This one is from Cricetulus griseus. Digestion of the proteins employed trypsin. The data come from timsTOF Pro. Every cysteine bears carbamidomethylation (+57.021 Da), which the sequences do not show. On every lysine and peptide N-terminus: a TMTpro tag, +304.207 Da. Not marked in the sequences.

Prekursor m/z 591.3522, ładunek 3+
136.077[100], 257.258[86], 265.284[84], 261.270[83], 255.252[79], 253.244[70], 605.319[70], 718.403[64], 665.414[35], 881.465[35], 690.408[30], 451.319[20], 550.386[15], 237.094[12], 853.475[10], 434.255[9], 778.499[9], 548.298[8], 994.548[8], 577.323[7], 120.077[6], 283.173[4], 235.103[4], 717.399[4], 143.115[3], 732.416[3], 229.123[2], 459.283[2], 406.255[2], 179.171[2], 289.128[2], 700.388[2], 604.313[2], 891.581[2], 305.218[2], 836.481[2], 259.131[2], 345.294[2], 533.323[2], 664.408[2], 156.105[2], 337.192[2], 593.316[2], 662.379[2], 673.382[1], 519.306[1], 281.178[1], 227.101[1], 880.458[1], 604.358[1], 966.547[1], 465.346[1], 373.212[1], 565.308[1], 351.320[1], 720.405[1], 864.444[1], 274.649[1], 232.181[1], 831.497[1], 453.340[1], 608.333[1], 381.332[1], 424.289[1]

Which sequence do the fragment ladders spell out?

Charge 3+ and m/z 591.3522 put the neutral mass of the precursor at 1771.035 Da.

y series, reading in from the C-terminus, initial value water plus a proton (19.018):
y1 451.319: +432.301 = K(+304.21)
y2 550.386: +99.067 = V
y3 665.414: +115.028 = D
y4 778.499: +113.085 = L/I
y5 891.581: +113.082 = L/I
From: last y ion; to: whole peptide (MH+); difference: 880.46 = an unread stretch

b series (read from the N-terminus; start 1.007, a proton):
b1 434.255: +433.248 = E with the terminal +304.21
b2 548.298: +114.043 = N
b3 605.319: +57.021 = G
b4 718.403: +113.084 = L/I
b5 881.465: +163.062 = Y
b6 994.548: +113.083 = L/I

Answer: the peptide is ENGIYLIDVK, with calculated mass 1771.038 Da. Caveat: nothing in these steps tells L from I.

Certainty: 99%
Assigned peaks:
- 136.077: immonium Y
- 605.319: b3
- 718.403: b4
- 665.414: y3
- 881.465: b5
- 690.408: a4
- 451.319: y1
- 550.386: y2
- 853.475: a5
- 434.255: b1
- 778.499: y4
- 548.298: b2
- 994.548: b6
- 577.323: a3
- 700.388: b4-H2O
- 891.581: y5
- 864.444: b5-NH3